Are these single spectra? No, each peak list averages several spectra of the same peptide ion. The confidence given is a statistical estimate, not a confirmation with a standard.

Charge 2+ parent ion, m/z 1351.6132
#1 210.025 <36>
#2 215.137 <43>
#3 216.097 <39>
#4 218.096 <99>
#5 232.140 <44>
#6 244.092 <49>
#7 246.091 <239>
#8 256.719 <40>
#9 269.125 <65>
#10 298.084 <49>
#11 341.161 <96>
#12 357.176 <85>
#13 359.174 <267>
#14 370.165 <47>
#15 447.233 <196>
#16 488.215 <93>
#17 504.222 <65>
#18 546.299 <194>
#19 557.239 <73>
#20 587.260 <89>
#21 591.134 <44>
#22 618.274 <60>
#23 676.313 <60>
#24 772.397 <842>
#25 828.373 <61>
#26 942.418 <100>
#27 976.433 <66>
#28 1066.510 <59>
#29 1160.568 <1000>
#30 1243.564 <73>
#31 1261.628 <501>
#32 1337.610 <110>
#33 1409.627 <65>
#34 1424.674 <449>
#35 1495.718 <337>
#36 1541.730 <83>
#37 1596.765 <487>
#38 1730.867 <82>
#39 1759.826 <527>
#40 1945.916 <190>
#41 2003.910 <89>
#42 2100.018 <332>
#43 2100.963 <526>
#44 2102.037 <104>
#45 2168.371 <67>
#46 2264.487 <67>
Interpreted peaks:
232.140,y2+ +GR
447.233,y4+ +SQ
546.299,y5+ +V
772.397,y7+ +PE
1160.568,y10+ +PYQ
1261.628,y11+ +T
1424.674,y12+ +Y
1495.718,y13+ +A
1596.765,y14+ +T
1759.826,y15+ +Y
1945.916,y16+ +W
2100.018,y18+ +PG
246.091,b2+ +NM
359.174,b3+ +L
488.215,b4+ +E
341.161,b3-H2O+
218.096,a2+
216.097,int. SQ
504.222,int. PGWY
676.313,int. PGWYTA
Assignment: NMLEN[Deamidated]PGWYTAYTPYQPEVSQGR (very high)
Mods: deamidation on N5; Chemical formula: C121H172N30O39S; Protein match: Glycine dehydrogenase (decarboxylating) (gcvP, P33195); Organism: Escherichia coli

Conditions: The sample derives from Escherichia coli. These are HCD spectra.